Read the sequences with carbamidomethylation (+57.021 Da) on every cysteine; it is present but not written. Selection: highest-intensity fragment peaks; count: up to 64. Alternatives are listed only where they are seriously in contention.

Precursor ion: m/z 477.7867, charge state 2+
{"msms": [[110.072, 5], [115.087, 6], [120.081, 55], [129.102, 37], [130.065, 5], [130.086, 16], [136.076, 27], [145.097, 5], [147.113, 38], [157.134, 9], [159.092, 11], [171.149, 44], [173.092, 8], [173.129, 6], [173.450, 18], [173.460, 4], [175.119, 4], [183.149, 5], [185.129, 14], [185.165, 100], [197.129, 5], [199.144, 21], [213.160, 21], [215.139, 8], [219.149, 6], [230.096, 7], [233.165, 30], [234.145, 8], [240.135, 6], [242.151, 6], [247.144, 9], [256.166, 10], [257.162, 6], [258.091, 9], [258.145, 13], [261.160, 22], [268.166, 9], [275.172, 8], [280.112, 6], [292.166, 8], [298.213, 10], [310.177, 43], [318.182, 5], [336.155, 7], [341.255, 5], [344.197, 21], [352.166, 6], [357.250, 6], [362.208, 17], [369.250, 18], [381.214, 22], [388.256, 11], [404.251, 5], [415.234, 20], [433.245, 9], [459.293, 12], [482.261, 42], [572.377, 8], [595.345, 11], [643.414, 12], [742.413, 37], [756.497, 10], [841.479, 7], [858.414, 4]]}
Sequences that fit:
1. IVFITAYK | confident, 99%
Modifications: none; Chemical formula: C48H75N9O11; Precursor mass error: +0.3 ppm; Matched intensity: 62%; Bonds covered: 7 of 7; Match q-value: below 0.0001; Organism: Fusobacterium nucleatum; Measured neutral mass: 953.559 Da; Stretches of unproven order: none
Labelled peaks:
120.081 → imm F
129.102 → y1-H2O
130.086 → y1-NH3
136.076 → imm Y
145.097 → internal TA-CO
147.113 → y1
173.092 → internal TA
185.165 → a2
197.129 → internal IT-H2O
213.160 → b2
215.139 → internal IT
219.149 → internal VF-CO
233.165 → internal FI-CO
247.144 → internal VF
261.160 → internal FI
292.166 → y2-H2O
310.177 → y2
336.155 → internal TAY
344.197 → internal FIT-H2O
362.208 → internal FIT
381.214 → y3
433.245 → internal FITA
482.261 → y4
595.345 → y5
742.413 → y6
841.479 → y7

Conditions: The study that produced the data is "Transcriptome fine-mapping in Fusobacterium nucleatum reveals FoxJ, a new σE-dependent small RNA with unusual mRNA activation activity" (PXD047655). The sample was obtained from Fusobacterium nucleatum subsp. nucleatum ATCC 23726. Conditions of this sample: strain: ATCC 23726; material: cells; genome: NZ_CP028109.1. The proteins underwent trypsin digestion. Acquisition: HCD on Orbitrap Fusion.